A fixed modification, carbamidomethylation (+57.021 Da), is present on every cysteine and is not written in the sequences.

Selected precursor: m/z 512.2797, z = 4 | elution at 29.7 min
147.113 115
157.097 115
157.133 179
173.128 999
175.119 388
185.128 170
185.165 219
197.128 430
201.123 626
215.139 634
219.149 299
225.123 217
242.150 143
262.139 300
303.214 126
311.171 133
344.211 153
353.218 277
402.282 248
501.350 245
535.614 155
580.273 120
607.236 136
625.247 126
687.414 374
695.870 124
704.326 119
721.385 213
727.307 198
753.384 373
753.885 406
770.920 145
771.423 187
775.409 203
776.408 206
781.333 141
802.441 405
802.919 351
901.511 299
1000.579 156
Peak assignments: 175.12 -> y1 | 303.21 -> y2 | 402.28 -> y3 | 501.35 -> y4 | 687.41 -> y6 | 344.21 -> y6(2+) | 802.44 -> y7 | 901.51 -> y8 | 1000.58 -> y9 | 695.87 -> y12(2+) | 753.38 -> y13(2+) | 802.92 -> y14(2+) | 535.61 -> y14(3+) | 242.15 -> b3 | 721.39 -> y13-64(2+) | 770.92 -> y14-64(2+) | 311.17 -> b4-18 | 753.89 -> y13(2+)+i | 771.42 -> y14-64(2+)+i
First choice: GALSLVDM[+15.9949]DKVVDGEVVKR
How sure: 0.99
Modifications: oxidation on M8
Molecular formula: C87H152N24O30S
Error: +3.4 ppm
Bonds covered: 12 of 18
Taxon: Methanothermobacter thermautotrophicus
Neutral mass: 2045.090 Da
Order taken from the database: G1-L3, S4-L5, M8-K10, G14-E15

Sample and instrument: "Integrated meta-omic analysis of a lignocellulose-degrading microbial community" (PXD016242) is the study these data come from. Conditions of this sample: organism: SEM1b microbial consortium (Ruminiclostridium thermocellum, Coprothermobacter proteolyticus, Methanothermobacter thermautotrophicus and others); material: cells from culture; medium: spruce cellulose medium; time: 23 h. Digested with trypsin. Mass spectrometer Q Exactive, fragmentation HCD.